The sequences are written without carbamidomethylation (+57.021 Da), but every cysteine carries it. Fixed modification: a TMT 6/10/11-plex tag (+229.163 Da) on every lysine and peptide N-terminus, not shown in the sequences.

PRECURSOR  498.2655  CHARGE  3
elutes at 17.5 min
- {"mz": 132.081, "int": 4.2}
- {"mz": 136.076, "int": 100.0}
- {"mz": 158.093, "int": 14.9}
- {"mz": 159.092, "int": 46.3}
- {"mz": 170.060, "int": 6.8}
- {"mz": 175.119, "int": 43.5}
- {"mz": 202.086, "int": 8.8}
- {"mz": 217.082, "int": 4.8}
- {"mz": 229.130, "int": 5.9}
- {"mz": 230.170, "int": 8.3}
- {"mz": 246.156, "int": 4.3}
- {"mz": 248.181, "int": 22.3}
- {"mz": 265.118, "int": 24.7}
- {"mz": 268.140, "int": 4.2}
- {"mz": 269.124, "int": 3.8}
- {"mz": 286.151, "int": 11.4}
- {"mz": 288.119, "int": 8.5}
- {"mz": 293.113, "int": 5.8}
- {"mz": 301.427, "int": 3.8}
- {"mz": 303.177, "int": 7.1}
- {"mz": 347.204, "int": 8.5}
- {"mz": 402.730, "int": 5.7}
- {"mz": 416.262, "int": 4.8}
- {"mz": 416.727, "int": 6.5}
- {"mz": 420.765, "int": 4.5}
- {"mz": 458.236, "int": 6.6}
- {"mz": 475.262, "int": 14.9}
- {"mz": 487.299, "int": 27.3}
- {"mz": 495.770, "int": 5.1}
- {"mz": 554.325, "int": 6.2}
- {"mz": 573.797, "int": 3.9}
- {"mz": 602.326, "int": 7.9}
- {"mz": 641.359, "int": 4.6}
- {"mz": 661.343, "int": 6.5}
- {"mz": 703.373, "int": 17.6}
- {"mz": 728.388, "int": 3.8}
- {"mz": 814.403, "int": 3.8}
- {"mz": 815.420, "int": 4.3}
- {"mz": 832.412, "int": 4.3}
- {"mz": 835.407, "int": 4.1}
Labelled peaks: 175.119 y1; 246.156 y2; 347.204 y3; 475.262 y4; 661.343 y5; 835.407 y7; 416.727 b6^2; 573.797 b8^2; 158.093 y1-NH3; 229.130 y2-NH3; 458.236 y4-NH3; 554.325 b3-NH3; 641.359 b4-NH3; 728.388 b5-NH3; 815.420 b6-NH3; 159.092 Imm-W; 230.170 tag ion
What it could be:
#1 RQGSSSWQTAR, confident
PTMs: only the fixed ones | Molecular formula: C59[13C]4H102N21[15N]O20 | Calculated mass: 1491.7745 Da | Explained intensity: 39% | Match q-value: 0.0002 | Source protein: Contactin-2 (Cntn2, Q61330) | Location: 754-764

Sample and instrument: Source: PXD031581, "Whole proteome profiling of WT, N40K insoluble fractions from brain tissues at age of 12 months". Taxon: Mus musculus. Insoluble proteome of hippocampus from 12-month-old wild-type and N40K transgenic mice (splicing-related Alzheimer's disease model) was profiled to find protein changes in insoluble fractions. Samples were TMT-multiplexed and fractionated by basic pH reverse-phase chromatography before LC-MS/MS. The sample: run type: fraction series; material: hippocampus; time: 12 months of age; extract: RIPA-insoluble fraction (8 M urea, 2% SDS); tmt mix: wild type and N40K transgenic; fraction: 33. The digestion used trypsin. The measurements used Q Exactive HF as the mass spectrometer and HCD for fragmentation.